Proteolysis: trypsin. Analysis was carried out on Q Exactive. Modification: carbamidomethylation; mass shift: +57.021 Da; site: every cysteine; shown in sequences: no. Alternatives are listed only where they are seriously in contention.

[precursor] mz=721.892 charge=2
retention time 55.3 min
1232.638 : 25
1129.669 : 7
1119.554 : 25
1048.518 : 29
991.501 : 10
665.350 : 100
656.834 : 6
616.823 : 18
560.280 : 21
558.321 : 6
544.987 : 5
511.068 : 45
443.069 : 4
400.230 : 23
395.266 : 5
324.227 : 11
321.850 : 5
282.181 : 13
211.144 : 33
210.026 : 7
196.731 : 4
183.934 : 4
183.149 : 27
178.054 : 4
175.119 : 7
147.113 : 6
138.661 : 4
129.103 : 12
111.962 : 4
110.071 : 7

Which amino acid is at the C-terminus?
Arginine (R).

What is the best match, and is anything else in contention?
IPLAGGKNYEPQR
P(correct): 99%

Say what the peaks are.
175.119 → y1
183.149 → a2
211.144 → b2
282.181 → int PLA
324.227 → b3
395.266 → b4
400.230 → y3
560.280 → y10++
616.823 → y11++
656.834 → y12-NH3++
665.350 → y12++
991.501 → y8
1048.518 → y9
1119.554 → y10
1232.638 → y11